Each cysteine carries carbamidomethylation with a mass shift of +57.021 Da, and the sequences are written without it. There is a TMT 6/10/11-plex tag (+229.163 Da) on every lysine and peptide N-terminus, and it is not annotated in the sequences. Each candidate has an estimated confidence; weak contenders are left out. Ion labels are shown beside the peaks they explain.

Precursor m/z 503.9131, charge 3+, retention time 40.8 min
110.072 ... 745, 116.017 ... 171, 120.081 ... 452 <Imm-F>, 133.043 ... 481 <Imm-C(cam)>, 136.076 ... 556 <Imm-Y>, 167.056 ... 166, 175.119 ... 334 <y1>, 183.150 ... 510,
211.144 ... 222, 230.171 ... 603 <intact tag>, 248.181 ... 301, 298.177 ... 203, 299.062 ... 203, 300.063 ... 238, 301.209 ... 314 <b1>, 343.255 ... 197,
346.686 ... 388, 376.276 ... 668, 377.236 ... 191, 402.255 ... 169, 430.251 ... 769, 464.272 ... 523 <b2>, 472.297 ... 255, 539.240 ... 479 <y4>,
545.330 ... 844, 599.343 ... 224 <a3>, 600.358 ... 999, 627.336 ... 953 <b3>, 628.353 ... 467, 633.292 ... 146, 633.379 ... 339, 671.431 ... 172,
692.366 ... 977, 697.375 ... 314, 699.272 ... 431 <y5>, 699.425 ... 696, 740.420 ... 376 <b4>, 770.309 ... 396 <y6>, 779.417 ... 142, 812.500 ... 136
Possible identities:
* AYYLACGFCR (confident, 99%)
PTMs: only the fixed ones
Theoretical neutral mass: 1508.7107 Da
Precursor mass error: +4.5 ppm
Explained intensity: 37%
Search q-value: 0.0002
From protein: Dynactin subunit 4 (Dctn4, Q9QUR2)
Position in protein: 106-115
Precursor neutral mass: 1508.717 Da
Order not shown by the fragments: G7-C9

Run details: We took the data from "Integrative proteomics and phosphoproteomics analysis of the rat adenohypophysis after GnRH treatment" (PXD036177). Sample species: Rattus norvegicus. The sample: material: adenohypophysis; multiplexed conditions: negative control and GnRH (gonadorelin) treated. The digestion used trypsin. Tandem mass spectra were obtained on Q Exactive HF by means of HCD fragmentation.